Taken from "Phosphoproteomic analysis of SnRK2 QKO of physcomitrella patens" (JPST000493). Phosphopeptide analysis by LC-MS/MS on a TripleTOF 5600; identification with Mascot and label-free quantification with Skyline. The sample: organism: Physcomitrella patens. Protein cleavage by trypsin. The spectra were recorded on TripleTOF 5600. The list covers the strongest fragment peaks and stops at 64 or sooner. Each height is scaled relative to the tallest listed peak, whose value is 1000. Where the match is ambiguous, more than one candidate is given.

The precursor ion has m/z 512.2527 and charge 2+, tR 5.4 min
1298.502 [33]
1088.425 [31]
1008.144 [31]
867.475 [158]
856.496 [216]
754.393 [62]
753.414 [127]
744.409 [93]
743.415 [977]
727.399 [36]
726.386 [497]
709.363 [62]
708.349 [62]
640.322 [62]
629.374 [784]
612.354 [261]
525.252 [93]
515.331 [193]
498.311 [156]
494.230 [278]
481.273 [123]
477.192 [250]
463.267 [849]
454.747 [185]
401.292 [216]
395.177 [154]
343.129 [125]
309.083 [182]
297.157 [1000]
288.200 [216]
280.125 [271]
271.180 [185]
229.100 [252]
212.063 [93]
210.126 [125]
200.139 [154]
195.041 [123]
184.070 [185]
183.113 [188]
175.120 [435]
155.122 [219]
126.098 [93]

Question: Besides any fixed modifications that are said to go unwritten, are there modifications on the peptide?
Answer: Yes (phosphorylation on S1).

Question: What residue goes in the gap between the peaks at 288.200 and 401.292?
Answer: Delta = 113.092; match: leucine or isoleucine (L/I) (residue mass 113.084).

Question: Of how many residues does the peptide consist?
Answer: 8 amino acid residues.

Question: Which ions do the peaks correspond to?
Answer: 175.120 [y1], 288.200 [y2], 401.292 [y3], 515.331 [y4], 629.374 [y5], 743.415 [y6], 856.496 [y7], 271.180 [y2-NH3], 498.311 [y4-NH3], 612.354 [y5-NH3], 726.386 [y6-NH3], 183.113 [b2-H3PO4], 297.157 [b3-H3PO4], 525.252 [b5-H3PO4], 463.267 [parent-H3PO4²⁺]

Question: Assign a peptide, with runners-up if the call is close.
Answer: S[Phospho]LNNNLLR [99%]

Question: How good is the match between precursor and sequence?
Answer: The calculated m/z is 512.2528, so the error is -0.2 ppm.

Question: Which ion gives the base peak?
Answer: m/z 297.157 represents b3-H3PO4, namely the first 3 residues (SLN), charge 1+ after loss of phosphoric acid.